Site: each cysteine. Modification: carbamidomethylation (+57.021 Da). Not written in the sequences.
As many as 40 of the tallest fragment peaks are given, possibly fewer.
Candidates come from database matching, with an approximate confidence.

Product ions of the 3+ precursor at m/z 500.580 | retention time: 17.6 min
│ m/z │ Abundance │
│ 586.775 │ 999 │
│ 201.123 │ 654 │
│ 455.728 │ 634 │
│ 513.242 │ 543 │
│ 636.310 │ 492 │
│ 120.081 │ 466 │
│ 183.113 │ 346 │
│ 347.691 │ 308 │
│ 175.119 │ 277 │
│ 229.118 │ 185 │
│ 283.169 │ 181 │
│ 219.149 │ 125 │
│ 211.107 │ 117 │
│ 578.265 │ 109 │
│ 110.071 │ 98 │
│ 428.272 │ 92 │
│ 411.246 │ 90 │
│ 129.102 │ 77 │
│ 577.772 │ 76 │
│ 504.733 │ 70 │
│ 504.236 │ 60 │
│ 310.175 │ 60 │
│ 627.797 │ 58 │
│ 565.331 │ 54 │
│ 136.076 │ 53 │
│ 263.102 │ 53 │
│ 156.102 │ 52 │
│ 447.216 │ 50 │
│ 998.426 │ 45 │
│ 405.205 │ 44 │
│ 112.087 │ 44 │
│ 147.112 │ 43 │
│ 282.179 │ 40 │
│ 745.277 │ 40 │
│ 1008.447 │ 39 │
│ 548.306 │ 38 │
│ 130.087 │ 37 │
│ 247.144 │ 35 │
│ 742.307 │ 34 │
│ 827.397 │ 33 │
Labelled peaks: imm H = 110.07, imm R-NH3 = 112.09, imm F = 120.08, y1 = 175.12, a2 = 201.12, b2-H2O = 211.11, VF-CO internal = 219.15, b2 = 229.12, VF internal = 247.14, FD internal = 263.10, y4++ = 283.17, b3-H2O = 310.18, y5++ = 347.69, y6++ = 405.21, y3-NH3 = 411.25, y3 = 428.27, y7-NH3++ = 447.22, y7++ = 455.73, y8-H2O++ = 504.24, y8-NH3++ = 504.73, y8++ = 513.24, y4-NH3 = 548.31, y4 = 565.33, y9-H2O++ = 577.77, y9-NH3++ = 578.27, y9++ = 586.78, y10-NH3++ = 627.80, y10++ = 636.31, y8-NH3 = 1008.45
Proposed sequence: EVVFDTDEHPRR, probability 0.99
Modifications: none
Molecular formula: C64H98N20O22
Calculated monoisotopic mass: 1498.7165 Da
Intensity explained: 88%
Bond coverage: 9 of 11
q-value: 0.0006
Precursor neutral mass: 1498.718 Da

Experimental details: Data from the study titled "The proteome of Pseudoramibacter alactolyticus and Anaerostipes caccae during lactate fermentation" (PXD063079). Species listed for the study: Anaerostipes caccae and Pseudoramibacter alactolyticus. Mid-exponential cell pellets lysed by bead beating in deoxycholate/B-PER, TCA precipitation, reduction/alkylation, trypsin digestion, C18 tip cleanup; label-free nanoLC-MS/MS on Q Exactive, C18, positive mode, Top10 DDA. Recorded for this sample: material: cells; time: mid-exponential phase. The protease here was trypsin. Spectra from Q Exactive, fragmentation method HCD.